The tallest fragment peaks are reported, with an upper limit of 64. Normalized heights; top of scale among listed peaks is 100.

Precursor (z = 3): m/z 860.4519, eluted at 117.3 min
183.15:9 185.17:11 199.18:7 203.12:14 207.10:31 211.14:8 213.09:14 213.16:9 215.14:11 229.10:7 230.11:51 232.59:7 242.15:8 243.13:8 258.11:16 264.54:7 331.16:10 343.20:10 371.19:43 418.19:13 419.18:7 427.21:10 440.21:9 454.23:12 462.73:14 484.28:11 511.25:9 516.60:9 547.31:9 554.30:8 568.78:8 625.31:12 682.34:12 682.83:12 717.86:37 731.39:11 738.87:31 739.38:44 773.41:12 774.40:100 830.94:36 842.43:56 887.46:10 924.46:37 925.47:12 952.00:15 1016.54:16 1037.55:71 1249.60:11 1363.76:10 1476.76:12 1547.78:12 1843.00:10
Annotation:
183.15 a2
207.10 y2
211.14 b2
213.09 int. PD
215.14 int. IT
230.11 int. TQ
242.15 int. LQ
243.13 int. EI
258.11 int. QE
331.16 int. TQT
343.20 int. ITQ
371.19 int. LQE
418.19 y4-18
419.18 y4-17
427.21 b8^2+
440.21 int. PDVQ
462.73 b9^2+
484.28 int. LLQE
511.25 int. PDVQA
625.31 b12^2+
738.87 b14^2+
739.38 b14^2+ M+1
774.40 b15^2+
830.94 b16^2+
887.46 b17^2+
924.46 b9
1037.55 b10
1249.60 b12
1476.76 b14
1547.78 b15
Peptide call: IPADFTAHALPDVQALLQEITQTS
Confidence: very likely, 90%
Elemental formula: C115H183N29O38
Error: +2.3 ppm
Cleavages seen: 10 of 23
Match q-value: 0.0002
From protein: Leucyl/phenylalanyl-tRNA--protein transferase (aat, A1B1I1)
Position in protein: 189-212
Taxon: Paracoccus denitrificans
Measured neutral mass: 2578.334 Da
Residues the ladder does not order: I1-P2, A3-H8, P11-D12, V13-Q14, Q18-Q22, T23-S24

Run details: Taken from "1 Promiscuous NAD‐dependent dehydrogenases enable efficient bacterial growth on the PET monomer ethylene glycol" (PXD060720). This sample is of Paracoccus denitrificans SD1 origin. Sample details: material: cells. Enzyme: trypsin. Fragment spectra were generated by HCD and measured on Orbitrap Exploris 480.